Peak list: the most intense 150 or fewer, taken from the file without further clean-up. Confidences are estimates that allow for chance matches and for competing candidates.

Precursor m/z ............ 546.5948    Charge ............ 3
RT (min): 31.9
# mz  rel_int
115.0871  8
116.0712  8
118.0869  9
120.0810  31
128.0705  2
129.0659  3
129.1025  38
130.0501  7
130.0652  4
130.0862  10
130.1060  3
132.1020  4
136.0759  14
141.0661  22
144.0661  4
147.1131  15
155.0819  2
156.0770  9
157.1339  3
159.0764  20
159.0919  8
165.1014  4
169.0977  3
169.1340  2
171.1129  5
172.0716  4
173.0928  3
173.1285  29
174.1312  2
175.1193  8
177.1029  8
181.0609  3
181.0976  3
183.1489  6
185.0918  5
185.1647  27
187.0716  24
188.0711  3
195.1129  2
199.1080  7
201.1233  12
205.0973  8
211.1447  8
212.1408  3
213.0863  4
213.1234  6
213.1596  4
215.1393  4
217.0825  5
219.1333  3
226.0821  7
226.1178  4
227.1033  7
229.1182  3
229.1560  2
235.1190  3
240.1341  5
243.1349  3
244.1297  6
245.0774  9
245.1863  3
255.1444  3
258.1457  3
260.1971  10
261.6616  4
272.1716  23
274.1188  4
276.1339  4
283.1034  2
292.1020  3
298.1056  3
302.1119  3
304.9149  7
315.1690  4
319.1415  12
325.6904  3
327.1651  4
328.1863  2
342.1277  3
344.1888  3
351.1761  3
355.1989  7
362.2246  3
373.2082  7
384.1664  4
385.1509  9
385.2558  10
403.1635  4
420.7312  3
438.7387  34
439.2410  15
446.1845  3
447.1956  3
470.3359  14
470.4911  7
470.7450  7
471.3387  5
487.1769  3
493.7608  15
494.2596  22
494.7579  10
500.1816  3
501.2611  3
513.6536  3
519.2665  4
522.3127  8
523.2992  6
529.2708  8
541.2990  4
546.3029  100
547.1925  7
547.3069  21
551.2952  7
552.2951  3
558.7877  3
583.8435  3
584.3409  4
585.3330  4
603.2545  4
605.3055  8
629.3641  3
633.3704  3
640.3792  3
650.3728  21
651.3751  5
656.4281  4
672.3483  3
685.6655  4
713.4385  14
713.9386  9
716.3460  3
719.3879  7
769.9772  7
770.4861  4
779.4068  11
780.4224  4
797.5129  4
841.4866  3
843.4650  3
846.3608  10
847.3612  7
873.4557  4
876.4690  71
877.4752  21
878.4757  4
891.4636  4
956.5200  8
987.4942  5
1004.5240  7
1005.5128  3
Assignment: ADENGFQPEGAHLPR
Probability: 0.99
Calculated monoisotopic mass: 1636.7594 Da | Matched intensity: 32% | Cleavages seen: 9 of 14 | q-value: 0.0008 | Order taken from the database: A1-D2, E3-G5, P8-E9, G10-A11
What each peak is: 876.4690 -> y8, 438.7387 -> y8(2+), 120.0810 -> Imm-F, 187.0716 -> b2, 272.1716 -> y2, 494.2596 -> y9-NH3(2+), 650.3728 -> y6, 877.4752 -> y8 13C, 159.0764 -> a2, 493.7608 -> y9-H2O(2+), 439.2410 -> y8(2+) 13C, 319.1415 -> int(NGF), 385.2558 -> y3, 494.7579 -> y9-NH3(2+) 13C, 175.1193 -> y1, 605.3055 -> int(PEGAHL), 522.3127 -> y4, 1004.5240 -> y9, 651.3751 -> y6 13C, 987.4942 -> y9-NH3, 261.6616 -> y4(2+), 878.4757 -> y8 13C2, 255.1444 -> y2-NH3, 447.1956 -> int(NGFQ), 487.1769 -> b5, 298.1056 -> b3-H2O, 325.6904 -> y6(2+)

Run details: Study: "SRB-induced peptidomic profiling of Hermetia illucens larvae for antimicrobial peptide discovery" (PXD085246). Species: Hermetia illucens. Recorded for this sample: material: whole larvae; time: fifth-instar larvae, 24 h after challenge; treatment: untreated control; extract: 8 M urea lysate, ultrafiltration filtrate (peptides). The experiment did not involve protease digestion of the sample. Mass spectrometer Q Exactive HF-X, fragmentation HCD.